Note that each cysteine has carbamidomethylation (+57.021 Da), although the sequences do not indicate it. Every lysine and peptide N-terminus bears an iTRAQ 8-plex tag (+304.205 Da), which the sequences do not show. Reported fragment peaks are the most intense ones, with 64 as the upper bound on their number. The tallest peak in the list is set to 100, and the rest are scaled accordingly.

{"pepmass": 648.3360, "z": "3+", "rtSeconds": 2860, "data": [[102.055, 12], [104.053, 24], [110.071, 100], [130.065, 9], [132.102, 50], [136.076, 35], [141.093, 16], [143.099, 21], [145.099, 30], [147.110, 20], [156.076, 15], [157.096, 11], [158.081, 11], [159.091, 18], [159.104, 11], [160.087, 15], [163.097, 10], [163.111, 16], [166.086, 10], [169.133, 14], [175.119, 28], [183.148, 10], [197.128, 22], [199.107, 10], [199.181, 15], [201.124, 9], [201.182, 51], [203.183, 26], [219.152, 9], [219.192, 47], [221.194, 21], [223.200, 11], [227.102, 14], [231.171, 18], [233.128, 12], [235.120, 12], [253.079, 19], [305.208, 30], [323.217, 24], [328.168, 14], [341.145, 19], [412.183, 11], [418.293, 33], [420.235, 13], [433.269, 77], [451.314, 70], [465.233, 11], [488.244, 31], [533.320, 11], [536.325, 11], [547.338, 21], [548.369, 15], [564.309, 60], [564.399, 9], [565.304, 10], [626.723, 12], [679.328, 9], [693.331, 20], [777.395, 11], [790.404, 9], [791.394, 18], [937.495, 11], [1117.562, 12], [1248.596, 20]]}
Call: QMPENAAAMHPVMVL, probability 0.99
PTMs: only the fixed ones | Elemental formula: C77[13C]7H139N22[15N]O23S3 | Mass error: +4.1 ppm | Share of listed intensity explained: 34% | Precursor neutral mass: 1941.986 Da | Order taken from the database: P3-E4, N5-A8, P11-V12
Ion assignments:
110.071	Imm-H
433.269	b1
564.309	b2
132.102	y1
104.053	Imm-M
1248.596	b9
693.331	b10++
341.145	PEN internal
791.394	b12++
231.171	y2
328.168	PVM internal
1117.562	b8
102.055	Imm-E
412.183	PENA internal
790.404	b4

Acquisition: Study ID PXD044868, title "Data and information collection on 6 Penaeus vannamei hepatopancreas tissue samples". Sample: Penaeus vannamei. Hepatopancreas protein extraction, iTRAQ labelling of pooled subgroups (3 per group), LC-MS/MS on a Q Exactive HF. The sample: material: hepatopancreas; treatment: white spot syndrome virus infection; time: 12 h post infection. Cleaved with trypsin. Acquisition was done on Q Exactive HF.